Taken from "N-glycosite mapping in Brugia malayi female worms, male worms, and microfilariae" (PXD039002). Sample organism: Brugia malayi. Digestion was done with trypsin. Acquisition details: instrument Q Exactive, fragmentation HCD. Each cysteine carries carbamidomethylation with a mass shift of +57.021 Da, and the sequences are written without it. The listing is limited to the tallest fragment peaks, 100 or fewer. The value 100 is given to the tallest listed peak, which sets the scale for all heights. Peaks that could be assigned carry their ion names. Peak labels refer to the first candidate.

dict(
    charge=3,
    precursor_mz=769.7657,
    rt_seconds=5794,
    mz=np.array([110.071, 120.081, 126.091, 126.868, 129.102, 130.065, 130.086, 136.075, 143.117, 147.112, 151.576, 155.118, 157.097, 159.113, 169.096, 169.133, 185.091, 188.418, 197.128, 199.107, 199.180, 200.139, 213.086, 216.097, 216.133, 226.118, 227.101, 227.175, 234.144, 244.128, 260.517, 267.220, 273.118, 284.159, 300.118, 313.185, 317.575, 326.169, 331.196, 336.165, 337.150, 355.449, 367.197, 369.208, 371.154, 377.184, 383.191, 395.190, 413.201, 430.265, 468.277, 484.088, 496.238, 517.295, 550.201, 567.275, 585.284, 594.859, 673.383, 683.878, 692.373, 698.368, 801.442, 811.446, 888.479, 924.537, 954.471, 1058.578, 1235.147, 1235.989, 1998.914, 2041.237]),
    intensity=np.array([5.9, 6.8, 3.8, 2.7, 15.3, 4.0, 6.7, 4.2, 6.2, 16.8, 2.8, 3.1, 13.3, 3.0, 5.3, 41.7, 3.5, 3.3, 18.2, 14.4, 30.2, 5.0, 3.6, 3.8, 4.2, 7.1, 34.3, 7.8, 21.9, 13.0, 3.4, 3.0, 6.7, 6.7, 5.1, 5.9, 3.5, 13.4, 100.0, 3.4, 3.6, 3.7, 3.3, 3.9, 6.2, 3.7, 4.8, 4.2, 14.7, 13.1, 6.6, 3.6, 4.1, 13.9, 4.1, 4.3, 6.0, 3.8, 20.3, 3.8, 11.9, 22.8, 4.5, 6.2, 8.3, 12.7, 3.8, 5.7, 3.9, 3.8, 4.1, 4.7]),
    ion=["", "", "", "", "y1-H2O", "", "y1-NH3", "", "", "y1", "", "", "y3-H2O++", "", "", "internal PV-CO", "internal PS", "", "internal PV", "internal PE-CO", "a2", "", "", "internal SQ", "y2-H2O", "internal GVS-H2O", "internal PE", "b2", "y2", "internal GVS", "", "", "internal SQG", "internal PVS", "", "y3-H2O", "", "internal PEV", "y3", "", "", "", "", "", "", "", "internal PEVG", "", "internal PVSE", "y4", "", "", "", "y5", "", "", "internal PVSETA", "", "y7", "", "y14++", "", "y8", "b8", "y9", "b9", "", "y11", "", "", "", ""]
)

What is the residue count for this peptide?
23 residues.

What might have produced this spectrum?
LLPVSETALPEVGLSQGVSVPSK (confidence 99%)

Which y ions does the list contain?
y1, y2, y3, y4, y5, y7, y8, y9, y11 and y14.

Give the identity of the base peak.
The ion observed at m/z 331.196 is y3. It represents the last 3 residues (PSK), charge 1+.